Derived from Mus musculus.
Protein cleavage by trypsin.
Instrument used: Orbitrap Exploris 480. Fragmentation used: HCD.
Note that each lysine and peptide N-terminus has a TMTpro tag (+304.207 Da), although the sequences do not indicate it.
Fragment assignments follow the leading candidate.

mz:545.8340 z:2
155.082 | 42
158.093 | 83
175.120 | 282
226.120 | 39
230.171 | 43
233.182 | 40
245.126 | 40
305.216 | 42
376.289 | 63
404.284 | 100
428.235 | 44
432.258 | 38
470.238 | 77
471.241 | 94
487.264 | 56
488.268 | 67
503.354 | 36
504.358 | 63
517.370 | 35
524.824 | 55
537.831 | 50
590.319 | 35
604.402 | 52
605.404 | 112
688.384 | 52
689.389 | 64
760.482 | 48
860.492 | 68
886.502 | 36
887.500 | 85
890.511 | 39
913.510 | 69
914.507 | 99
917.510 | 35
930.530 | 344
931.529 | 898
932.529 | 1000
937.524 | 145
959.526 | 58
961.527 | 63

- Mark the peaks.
  175.120: y1; 404.284: b1; 158.093: y1-NH3; 470.238: y5-NH3; 376.289: a1; 487.264: y5; 604.402: b3; 305.216: cleaved tag; 245.126: y2-NH3; 503.354: b2

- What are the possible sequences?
  VVTPGASR
Chance of being right: 0.95

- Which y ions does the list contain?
  y1 and y5.

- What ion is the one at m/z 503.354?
  The identity of the m/z 503.354 peak is b2: the first 2 residues (VV), charge 1+.